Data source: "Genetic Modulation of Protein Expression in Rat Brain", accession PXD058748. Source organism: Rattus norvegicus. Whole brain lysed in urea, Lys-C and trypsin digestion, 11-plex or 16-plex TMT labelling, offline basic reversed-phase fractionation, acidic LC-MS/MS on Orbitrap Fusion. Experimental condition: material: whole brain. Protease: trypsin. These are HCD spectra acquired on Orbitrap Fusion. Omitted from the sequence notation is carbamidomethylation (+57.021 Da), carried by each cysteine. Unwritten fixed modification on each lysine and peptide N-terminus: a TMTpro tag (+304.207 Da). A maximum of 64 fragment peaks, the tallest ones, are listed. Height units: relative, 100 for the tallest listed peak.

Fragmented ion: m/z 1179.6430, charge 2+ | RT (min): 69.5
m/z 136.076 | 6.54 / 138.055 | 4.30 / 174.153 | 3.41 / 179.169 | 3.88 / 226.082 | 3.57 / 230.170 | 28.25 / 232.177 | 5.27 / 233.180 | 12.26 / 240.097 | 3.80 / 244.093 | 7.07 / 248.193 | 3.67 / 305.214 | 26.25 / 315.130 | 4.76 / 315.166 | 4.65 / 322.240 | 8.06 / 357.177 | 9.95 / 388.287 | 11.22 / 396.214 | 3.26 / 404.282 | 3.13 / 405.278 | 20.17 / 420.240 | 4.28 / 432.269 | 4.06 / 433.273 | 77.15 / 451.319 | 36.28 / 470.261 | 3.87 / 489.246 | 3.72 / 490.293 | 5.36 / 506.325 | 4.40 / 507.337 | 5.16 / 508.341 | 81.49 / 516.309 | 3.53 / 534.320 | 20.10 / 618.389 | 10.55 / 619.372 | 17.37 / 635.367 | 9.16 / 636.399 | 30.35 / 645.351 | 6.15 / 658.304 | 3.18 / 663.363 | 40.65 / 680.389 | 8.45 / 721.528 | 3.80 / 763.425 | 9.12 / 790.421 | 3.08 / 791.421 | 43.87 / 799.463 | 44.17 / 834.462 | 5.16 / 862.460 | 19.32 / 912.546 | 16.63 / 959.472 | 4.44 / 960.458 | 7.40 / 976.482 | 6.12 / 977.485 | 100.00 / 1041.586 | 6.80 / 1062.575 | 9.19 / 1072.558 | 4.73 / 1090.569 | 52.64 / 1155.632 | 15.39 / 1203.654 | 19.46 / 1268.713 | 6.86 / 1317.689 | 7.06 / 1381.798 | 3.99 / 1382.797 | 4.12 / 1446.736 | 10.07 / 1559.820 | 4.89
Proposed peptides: {"QTEQADLINELYQGK": 0.99}
Modifications: only the fixed ones; Chemical formula: C91[13C]14H170N22[15N]4O34; Theoretical neutral mass: 2357.2724 Da; Error: -0.4 ppm; Intensity explained: 85%; Backbone bonds with an ion: 14 of 14; Order not shown by the fragments: none
Fragment matches:
ion	m/z
Y immonium	136.08
int. NE-H2O	226.08
int. NE	244.09
tag ion	305.21
int. QAD	315.13
int. INE	357.18
a1	405.28
b1	433.27
y1	451.32
int. LINE	470.26
a2	506.33
y2	508.34
b2-H2O	516.31
b2	534.32
y3-H2O	618.39
y3-NH3	619.37
a3	635.37
y3	636.40
b3-H2O	645.35
b3	663.36
a4	763.43
b4	791.42
y4	799.46
a5	834.46
b5	862.46
y5	912.55
b6-H2O	959.47
b6-NH3	960.46
b6	977.49
y6	1041.59
a7	1062.58
b7-H2O	1072.56
b7	1090.57
y7	1155.63
b8	1203.65
y8	1268.71
b9	1317.69
y9	1381.80
y9 isotope	1382.80
b10	1446.74
b11	1559.82